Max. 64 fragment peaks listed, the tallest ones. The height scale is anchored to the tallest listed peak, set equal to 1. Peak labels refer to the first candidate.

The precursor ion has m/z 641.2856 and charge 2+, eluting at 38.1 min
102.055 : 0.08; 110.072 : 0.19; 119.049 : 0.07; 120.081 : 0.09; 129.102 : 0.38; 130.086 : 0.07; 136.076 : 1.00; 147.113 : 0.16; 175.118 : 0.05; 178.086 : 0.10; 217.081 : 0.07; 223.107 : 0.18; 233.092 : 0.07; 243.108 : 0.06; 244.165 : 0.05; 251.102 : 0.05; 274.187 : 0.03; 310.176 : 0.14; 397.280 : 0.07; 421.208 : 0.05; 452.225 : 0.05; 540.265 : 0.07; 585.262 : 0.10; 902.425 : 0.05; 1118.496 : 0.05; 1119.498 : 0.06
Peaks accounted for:
y1+	147.113
y2+	310.176
y4+	540.265
y7+	902.425
y9+	1118.496
b2+	251.102
y1-H2O+	129.102
y1-NH3+	130.086
y3-H2O+	421.208
b2-H2O+	233.092
a2+	223.107
internal SE	217.081
E immonium	102.055
F immonium	120.081
Y immonium	136.076
y9+ iso1	1119.498
Top hit: YSENTFTEYK (0.99)
PTMs: none | Chemical formula: C58H80N12O21 | Theoretical neutral mass: 1280.5561 Da | Explained intensity: 77% | Observed mass: 1280.557 Da | Cleavage: one end was not made by the enzyme | Stretches of unproven order: N4-F6, T7-E8

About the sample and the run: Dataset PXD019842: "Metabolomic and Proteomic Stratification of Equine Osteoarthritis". Organism of origin: Equus caballus. Protease for the digest: trypsin. Acquisition instrument: Q Exactive.